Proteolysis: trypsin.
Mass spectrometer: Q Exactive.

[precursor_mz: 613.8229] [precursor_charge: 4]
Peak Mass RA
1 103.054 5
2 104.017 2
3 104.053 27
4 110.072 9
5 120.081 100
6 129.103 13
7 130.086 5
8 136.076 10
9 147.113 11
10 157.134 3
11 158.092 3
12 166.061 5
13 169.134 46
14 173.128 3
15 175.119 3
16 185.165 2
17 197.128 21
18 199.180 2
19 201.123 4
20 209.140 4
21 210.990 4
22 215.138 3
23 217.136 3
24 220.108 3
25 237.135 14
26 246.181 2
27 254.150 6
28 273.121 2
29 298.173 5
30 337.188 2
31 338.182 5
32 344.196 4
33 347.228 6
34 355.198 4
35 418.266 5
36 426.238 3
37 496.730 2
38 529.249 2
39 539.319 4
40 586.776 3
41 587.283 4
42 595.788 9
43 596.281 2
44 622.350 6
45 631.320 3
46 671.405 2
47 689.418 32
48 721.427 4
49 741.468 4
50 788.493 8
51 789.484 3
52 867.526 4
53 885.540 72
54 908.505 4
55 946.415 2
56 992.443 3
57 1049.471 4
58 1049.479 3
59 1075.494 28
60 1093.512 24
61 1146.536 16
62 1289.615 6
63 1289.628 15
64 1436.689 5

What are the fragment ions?
mz,ion
147.113,y1+
246.181,y2+
347.228,y3+
418.266,y4+
689.418,y7+
788.493,y8+
885.540,y9+
237.135,b2+
338.182,b3+
992.443,b9+
496.730,b9++
1093.512,b10+
595.788,b11++
1289.628,b12+
1436.689,b13+
129.103,y1-H2O+
130.086,y1-NH3+
201.123,y4-NH3++
671.405,y7-H2O+
867.526,y9-H2O+
1075.494,b10-H2O+
586.776,b11-H2O++
209.140,a2+
169.134,internal PV-CO
197.128,internal PV
215.138,internal TL
254.150,internal PVG
344.196,internal PVF
355.198,internal PVGT
539.319,internal PVGTLA
104.053,immonium M
110.072,immonium H
120.081,immonium F
587.283,b11-H2O++ isotope

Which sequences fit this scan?
VHTPHGSFETPVFMPVGTLATVK
Probability: 0.99

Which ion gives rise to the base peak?
The ion at m/z 120.081 is immonium F, corresponding to the immonium ion of phenylalanine.

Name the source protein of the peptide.
Queuine tRNA-ribosyltransferase (tgt, O32053), residues 24 to 46.

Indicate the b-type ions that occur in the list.
b2, b3, b9, b10, b11, b12 and b13.